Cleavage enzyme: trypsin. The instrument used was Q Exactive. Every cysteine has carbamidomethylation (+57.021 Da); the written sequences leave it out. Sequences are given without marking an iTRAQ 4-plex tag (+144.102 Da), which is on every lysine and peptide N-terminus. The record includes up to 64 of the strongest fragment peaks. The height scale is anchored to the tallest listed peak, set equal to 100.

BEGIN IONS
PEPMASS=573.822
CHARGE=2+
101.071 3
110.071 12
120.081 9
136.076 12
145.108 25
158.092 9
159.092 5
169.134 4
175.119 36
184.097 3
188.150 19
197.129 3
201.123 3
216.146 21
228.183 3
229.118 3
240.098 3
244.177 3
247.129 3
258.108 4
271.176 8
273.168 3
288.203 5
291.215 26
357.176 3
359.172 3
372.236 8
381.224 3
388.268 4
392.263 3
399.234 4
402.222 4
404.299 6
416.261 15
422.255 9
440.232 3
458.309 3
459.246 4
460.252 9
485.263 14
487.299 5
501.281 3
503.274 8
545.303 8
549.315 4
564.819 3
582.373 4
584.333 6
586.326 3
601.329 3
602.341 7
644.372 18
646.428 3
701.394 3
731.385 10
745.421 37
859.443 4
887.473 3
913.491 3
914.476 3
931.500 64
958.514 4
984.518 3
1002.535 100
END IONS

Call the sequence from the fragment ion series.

In neutral form, the 2+ precursor at m/z 573.822 has a mass of 1145.629 Da.

In the y series, reading runs from the C-terminus and begins at water plus a proton (19.018):
y1 175.119: +156.101 = R
y2 288.203: +113.084 = L/I
y3 416.261: +128.058 = Q
y4 545.303: +129.042 = E
y5 644.372: +99.069 = V
y6 745.421: +101.049 = T
y7 931.500: +186.079 = W
Last y ion to MH+: 215.14 = A with the terminal +144.10

b ladder as read from the N-terminus, with a proton (1.007) as the base:
b1 216.146: +215.139 = A with the terminal +144.10
b2 402.222: +186.076 = W
b3 503.274: +101.052 = T
b4 602.341: +99.067 = V
b5 731.385: +129.044 = E
b6 859.443: +128.058 = Q
How far from the last b ion to MH+ minus water? 269.18 = possibly L/I + R

The matching peptide is AWTVEQLR; 1145.631 Da is its calculated mass. The masses do not tell L from I, so that choice is not read from the ladders.

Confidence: almost certain, 99%
Peak assignments:
175.119 y1
288.203 y2
416.261 y3
545.303 y4
644.372 y5
745.421 y6
931.500 y7
216.146 b1
402.222 b2
503.274 b3
602.341 b4
731.385 b5
859.443 b6
158.092 y1-NH3
271.176 y2-NH3
399.234 y3-NH3
913.491 y7-H2O
914.476 y7-NH3
485.263 b3-H2O
584.333 b4-H2O
188.150 a1
564.819 prec-H2O^2
201.123 internal TV
229.118 internal VE
240.098 internal EQ-H2O
258.108 internal EQ
357.176 internal VEQ
101.071 imm(Q)
159.092 imm(W)
145.108 tag ion